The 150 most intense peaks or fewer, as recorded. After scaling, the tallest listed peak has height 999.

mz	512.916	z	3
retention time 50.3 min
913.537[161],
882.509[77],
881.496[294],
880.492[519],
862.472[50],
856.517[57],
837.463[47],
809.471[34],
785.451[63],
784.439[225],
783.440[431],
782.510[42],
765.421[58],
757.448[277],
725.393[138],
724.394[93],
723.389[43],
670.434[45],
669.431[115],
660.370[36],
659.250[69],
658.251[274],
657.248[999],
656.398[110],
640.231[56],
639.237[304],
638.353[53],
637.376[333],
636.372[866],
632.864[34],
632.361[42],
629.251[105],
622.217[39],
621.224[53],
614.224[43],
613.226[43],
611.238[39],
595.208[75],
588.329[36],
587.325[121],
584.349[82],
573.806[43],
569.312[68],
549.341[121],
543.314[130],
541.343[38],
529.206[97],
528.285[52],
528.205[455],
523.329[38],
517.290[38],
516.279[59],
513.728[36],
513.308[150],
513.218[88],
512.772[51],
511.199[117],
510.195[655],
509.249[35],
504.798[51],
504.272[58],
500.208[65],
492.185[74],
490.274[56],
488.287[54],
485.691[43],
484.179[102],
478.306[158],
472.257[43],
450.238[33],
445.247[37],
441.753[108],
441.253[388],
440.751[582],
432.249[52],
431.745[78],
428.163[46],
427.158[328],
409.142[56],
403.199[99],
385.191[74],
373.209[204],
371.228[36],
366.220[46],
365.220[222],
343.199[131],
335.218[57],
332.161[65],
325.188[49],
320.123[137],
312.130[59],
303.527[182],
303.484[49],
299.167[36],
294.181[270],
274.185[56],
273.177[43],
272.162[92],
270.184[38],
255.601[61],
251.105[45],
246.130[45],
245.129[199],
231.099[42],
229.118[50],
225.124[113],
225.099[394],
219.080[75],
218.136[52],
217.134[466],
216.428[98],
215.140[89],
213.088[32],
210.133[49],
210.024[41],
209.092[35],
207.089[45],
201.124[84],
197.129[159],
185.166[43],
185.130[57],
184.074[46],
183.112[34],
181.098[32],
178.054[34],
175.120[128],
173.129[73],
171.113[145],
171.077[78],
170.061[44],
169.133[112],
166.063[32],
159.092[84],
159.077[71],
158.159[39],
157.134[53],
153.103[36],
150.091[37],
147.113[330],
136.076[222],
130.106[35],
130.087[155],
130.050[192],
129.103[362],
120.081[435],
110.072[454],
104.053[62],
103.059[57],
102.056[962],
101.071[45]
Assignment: HSSDTEPFSALAFK [almost certain]
PTMs: none
Elemental formula: C69H101N17O23
Theoretical neutral mass: 1535.7256 Da
Bonds covered: 12 of 13
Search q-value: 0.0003
Protein: Elongation factor G (fusA, A0ABT6T972)
Protein positions: 300-313
Neutral mass: 1535.726 Da
Order not shown by the fragments: H1-S2
Fragment matches:
ion	m/z
y1+	147.11
y2+	294.18
y3+	365.22
y3++	183.11
y4+	478.31
y5+	549.34
y6+	636.37
y7+	783.44
y8+	880.49
y8++	440.75
b2+	225.10
b3+	312.13
b4+	427.16
b5+	528.21
b6+	657.25
y1-H2O+	129.10
y1-NH3+	130.09
y8-H2O++	431.75
b2-H2O+	207.09
b5-H2O+	510.20
b5-H2O++	255.60
b6-H2O+	639.24
b6-H2O++	320.12
a5+	500.21
a6+	629.25
int AL-CO	157.13
int SA	159.08
int AL	185.13
int TE-H2O	213.09
int PF-CO	217.13
int TE	231.10
int PF	245.13
int SAL	272.16
int PFS	332.16
int SALA	343.20
int PFSA	403.20
int PFSAL	516.28
immonium E	102.06
immonium H	110.07
immonium F	120.08
immonium E 13C	103.06
y1-H2O+ 13C	130.11
int PF-CO 13C	218.14
int PF 13C	246.13
y3+ 13C	366.22
b4+ 13C	428.16
y8-H2O++ 13C	432.25
y8++ 13C	441.25
y8++ 13C2	441.75
b5-H2O+ 13C	511.20
b5+ 13C	529.21
y6+ 13C	637.38
b6+ 13C	658.25
b6+ 13C2	659.25
y7+ 13C	784.44
y8+ 13C	881.50

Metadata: The sample derives from Cohnella sp. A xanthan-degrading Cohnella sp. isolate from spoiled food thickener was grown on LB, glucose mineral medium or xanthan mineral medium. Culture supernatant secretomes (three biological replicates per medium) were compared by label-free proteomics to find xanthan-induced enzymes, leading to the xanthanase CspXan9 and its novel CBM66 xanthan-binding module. Digest: trypsin. For these measurements the instrument was Q Exactive HF and fragmentation was done by HCD.